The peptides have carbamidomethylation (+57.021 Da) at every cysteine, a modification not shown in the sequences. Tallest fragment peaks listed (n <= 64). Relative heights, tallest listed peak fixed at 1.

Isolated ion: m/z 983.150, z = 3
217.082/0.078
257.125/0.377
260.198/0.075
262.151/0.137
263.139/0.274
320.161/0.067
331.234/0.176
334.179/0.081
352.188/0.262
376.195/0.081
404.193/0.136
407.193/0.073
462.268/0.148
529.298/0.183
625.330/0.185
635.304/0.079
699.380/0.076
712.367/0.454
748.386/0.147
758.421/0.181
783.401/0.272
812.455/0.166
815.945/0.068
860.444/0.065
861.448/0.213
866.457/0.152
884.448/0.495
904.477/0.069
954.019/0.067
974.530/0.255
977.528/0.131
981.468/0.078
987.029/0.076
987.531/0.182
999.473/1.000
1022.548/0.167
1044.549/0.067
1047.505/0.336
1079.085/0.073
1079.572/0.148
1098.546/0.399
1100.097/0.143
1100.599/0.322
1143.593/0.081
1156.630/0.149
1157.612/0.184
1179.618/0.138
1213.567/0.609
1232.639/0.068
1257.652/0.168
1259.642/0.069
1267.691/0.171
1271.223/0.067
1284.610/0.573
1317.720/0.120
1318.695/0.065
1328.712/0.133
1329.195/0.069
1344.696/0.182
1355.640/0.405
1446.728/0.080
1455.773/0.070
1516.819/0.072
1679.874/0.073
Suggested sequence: ANAFVETAKDPLSTFAADVDTASYTVSR (confidence 99%)
Mods: none; Explained intensity: 51%; Backbone bonds with an ion: 15 of 27; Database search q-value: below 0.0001; Protein match: von Willebrand factor type A domain protein (MXAN_3574, Q1D6F9); Location: 147-174; Organism: Myxococcus xanthus; Stretches of unproven order: A1-A3, V5-D10, P11-L12, S13-F15, T25-V26, S27-R28
Explained peaks:
217.082/0.078 [internal-DT]
257.125/0.377 [b3]
260.198/0.075 [n/a]
262.151/0.137 [y2]
263.139/0.274 [n/a]
320.161/0.067 [internal-TFA]
331.234/0.176 [n/a]
334.179/0.081 [n/a]
352.188/0.262 [n/a]
376.195/0.081 [a4]
404.193/0.136 [b4]
407.193/0.073 [n/a]
462.268/0.148 [y4]
529.298/0.183 [n/a]
625.330/0.185 [y5]
635.304/0.079 [n/a]
699.380/0.076 [n/a]
712.367/0.454 [y6]
748.386/0.147 [n/a]
758.421/0.181 [n/a]
783.401/0.272 [y7]
812.455/0.166 [n/a]
815.945/0.068 [n/a]
860.444/0.065 [n/a]
861.448/0.213 [n/a]
866.457/0.152 [n/a]
884.448/0.495 [y8]
904.477/0.069 [n/a]
954.019/0.067 [n/a]
974.530/0.255 [n/a]
977.528/0.131 [n/a]
981.468/0.078 [y9-H2O]
987.029/0.076 [n/a]
987.531/0.182 [n/a]
999.473/1.000 [y9]
1022.548/0.167 [n/a]
1044.549/0.067 [n/a]
1047.505/0.336 [b10]
1079.085/0.073 [n/a]
1079.572/0.148 [n/a]
1098.546/0.399 [y10]
1100.097/0.143 [n/a]
1100.599/0.322 [n/a]
1143.593/0.081 [n/a]
1156.630/0.149 [n/a]
1157.612/0.184 [n/a]
1179.618/0.138 [n/a]
1213.567/0.609 [y11]
1232.639/0.068 [n/a]
1257.652/0.168 [b12]
1259.642/0.069 [n/a]
1267.691/0.171 [n/a]
1271.223/0.067 [n/a]
1284.610/0.573 [y12]
1317.720/0.120 [n/a]
1318.695/0.065 [n/a]
1328.712/0.133 [n/a]
1329.195/0.069 [n/a]
1344.696/0.182 [n/a]
1355.640/0.405 [y13]
1446.728/0.080 [n/a]
1455.773/0.070 [n/a]
1516.819/0.072 [n/a]
1679.874/0.073 [n/a]
Likely co-fragmented peptide: KYDEVLGVHLIGPHATELLAEACVALK (3+, m/z 982.87): 260.20 is y2, 331.23 is y3, 407.19 is b3, 635.30 is b5, 748.39 is b6, 861.45 is y8, 904.48 is b8, 974.53 is y9, 1679.87 is y16

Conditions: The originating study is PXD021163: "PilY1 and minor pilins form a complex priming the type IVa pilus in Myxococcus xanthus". The material is from Myxococcus xanthus DK 1622. Conditions of this sample: strain: DK1622 derivative. The protease used was trypsin. The spectra were recorded on Q Exactive.